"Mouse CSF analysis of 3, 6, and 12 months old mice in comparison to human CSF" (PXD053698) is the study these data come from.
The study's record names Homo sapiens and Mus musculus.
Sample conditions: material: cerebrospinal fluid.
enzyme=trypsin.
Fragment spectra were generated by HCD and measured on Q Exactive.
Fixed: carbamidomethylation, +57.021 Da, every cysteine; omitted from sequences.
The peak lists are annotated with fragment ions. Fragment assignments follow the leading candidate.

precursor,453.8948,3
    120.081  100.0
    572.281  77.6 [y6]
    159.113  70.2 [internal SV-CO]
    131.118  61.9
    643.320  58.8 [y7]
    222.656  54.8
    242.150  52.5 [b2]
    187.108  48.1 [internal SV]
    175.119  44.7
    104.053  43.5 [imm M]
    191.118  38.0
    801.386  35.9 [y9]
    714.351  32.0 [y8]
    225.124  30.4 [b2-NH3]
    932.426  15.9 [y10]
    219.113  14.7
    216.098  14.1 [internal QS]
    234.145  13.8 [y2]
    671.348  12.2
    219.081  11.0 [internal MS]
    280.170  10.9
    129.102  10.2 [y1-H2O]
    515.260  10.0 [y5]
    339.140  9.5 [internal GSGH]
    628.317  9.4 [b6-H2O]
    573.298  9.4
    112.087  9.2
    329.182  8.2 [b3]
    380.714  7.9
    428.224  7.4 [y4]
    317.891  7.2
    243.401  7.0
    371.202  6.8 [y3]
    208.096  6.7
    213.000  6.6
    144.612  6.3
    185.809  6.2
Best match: LQSVMSAAGSGHSK, 99%
Modified residues: none
Mass error: +1.0 ppm
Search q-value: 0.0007
Source protein: Platelet-activating factor acetylhydrolase (Pla2g7, Q60963)
Position in protein: 41-54
Precursor neutral mass: 1358.663 Da
Order not shown by the fragments: L1-Q2, S13-K14